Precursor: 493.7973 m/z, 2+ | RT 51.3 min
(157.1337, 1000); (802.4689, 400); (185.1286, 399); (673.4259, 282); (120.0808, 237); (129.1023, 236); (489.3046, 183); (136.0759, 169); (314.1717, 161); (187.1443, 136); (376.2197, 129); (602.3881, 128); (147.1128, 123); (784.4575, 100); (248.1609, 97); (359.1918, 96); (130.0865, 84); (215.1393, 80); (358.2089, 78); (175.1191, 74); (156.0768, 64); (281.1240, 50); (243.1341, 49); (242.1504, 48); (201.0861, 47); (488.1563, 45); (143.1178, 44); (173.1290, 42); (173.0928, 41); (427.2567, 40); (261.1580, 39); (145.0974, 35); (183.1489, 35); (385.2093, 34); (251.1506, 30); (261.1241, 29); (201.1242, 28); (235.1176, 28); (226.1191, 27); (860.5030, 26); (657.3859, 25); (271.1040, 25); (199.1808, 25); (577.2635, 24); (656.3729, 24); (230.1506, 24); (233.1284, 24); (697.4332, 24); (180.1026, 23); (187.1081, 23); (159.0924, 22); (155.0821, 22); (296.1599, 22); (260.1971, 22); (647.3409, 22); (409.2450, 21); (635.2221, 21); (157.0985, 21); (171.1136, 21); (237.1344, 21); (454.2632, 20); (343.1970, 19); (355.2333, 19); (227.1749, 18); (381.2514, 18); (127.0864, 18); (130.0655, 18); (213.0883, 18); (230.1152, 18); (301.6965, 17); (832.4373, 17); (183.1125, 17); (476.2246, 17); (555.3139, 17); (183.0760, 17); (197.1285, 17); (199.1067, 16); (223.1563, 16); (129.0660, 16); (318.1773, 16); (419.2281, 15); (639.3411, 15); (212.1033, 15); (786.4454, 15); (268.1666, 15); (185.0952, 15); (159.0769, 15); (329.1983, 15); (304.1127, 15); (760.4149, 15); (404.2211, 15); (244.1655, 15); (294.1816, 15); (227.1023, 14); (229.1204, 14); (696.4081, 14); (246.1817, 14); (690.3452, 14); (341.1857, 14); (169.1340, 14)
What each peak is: y1 (147.1128), y2 (248.1609), y3 (376.2197), y4 (489.3046), y5 (602.3881), y5++ (301.6965), y6 (673.4259), y7 (802.4689), b2 (185.1286), b3 (314.1717), b4 (385.2093), y1-H2O (129.1023), y1-NH3 (130.0865), y2-H2O (230.1506), y3-H2O (358.2089), y3-NH3 (359.1918), y7-H2O (784.4575), b3-H2O (296.1599), a2 (157.1337), int. Q[Deamidated]A-CO (173.0928), int. LL-CO (199.1808), int. Q[Deamidated]A (201.0861), int. QT-H2O (212.1033), int. LQ[Deamidated]-CO (215.1393), int. LL (227.1749), int. QT (230.1152), int. LQ (242.1504), int. LQ[Deamidated] (243.1341), int. LQT (343.1970), int. LLQ (355.2333), int. LQ[Deamidated]AL (427.2567)
Possible peptides:
1) ALQ[Deamidated]ALLQTK | 99%
Mods: deamidation on Q3 | Calculated mass: 985.5808 Da | Share of listed intensity explained: 66% | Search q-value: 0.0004 | Protein match: B30.2/SPRY domain-containing protein (si:ch211-14a17.10, A0A8P4GA14) | Neutral mass: 985.580 Da | Residues whose order the peaks leave open: A1-L2

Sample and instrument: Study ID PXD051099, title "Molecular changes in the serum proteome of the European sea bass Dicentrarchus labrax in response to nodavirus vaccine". Source organism: Dicentrarchus labrax. Protein cleavage by trypsin. Data acquired on Orbitrap Exploris 480.